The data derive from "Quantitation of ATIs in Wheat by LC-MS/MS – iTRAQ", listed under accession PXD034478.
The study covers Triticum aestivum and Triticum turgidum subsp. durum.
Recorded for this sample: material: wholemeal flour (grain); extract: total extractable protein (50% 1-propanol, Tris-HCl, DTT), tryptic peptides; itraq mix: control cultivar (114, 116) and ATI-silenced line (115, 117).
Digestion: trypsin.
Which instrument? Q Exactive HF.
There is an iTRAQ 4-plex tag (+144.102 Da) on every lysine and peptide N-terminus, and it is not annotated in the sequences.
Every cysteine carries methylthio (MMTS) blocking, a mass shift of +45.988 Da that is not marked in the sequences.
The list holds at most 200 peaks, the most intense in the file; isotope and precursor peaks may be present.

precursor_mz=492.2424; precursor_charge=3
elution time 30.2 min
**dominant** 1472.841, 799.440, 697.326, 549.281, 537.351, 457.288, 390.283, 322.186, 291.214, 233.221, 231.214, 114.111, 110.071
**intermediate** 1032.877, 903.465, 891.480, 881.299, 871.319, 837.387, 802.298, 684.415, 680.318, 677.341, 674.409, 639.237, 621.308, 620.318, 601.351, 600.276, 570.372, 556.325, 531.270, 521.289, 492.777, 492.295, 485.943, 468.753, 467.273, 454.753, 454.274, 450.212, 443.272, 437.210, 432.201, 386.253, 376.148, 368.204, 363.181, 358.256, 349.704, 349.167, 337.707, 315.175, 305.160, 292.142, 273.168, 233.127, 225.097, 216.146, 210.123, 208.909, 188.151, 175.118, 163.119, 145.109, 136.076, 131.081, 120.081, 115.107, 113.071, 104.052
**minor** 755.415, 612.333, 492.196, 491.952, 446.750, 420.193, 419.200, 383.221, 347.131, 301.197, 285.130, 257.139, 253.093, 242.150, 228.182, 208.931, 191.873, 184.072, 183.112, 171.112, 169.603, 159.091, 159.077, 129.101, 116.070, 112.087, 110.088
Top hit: M(+15.99)ASVAGTPYDFR (confidence 99%)
Mods: oxidation on M1 | Molecular formula: C62[13C]3H99N16[15N]O20S | Theoretical neutral mass: 1473.7044 Da | Intensity explained: 32% | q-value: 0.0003 | Measured neutral mass: 1473.705 Da | Residues the ladder does not order: none
What each peak is: 104.052 [immonium M], 112.087 [immonium R-NH3], 114.111 [tag reporter], 115.107 [tag reporter], 120.081 [immonium F], 136.076 [immonium Y], 145.109 [intact tag], 175.118 [y1], 292.142 [b1], 305.160 [y2-NH3], 322.186 [y2], 349.167 [y5++], 363.181 [b2], 376.148 [PYD internal], 419.200 [y3-H2O], 432.201 [b3-H2O], 437.210 [y3], 450.212 [b3], 521.289 [a4], 531.270 [b4-H2O], 549.281 [b4], 600.276 [y4], 620.318 [b5], 677.341 [b6], 697.326 [y5], 837.387 [y7-H2O]